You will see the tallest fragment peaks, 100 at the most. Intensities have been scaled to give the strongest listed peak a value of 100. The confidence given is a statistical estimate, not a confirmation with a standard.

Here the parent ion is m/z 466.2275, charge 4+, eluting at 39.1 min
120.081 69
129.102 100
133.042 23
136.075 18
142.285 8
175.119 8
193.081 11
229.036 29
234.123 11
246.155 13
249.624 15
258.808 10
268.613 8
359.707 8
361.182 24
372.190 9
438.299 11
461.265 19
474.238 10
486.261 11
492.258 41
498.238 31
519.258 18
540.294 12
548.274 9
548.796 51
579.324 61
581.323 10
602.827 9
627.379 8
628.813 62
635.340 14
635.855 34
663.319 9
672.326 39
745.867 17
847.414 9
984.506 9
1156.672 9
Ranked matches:
#1 KENFSC(+57.02)LTRLDHN(+0.98)RA (prob. 0.99)
Formula: C77H124N26O26S
Explained intensity: 48%
Backbone bonds with an ion: 8 of 14
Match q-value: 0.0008
Measured neutral mass: 1860.881 Da
Order not shown by the fragments: K1-N3, T8-D11, R14-A15
Fragment assignments: 120.081: imm(F), 133.042: imm(C(cam)), 246.155: y2, 249.624: y4++, 361.182: y3, 372.190: b3, 492.258: y8++, 498.238: y4, 519.258: b4, 548.796: y9++, 628.813: y10++, 663.319: y11-H2O++, 672.326: y11++, 745.867: y12++

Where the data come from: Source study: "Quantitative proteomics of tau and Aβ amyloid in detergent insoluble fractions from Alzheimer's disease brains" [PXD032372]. The analysed material came from Homo sapiens. Protein digestion was performed with Lys-N. Instrument: Orbitrap Eclipse (fragmentation by HCD).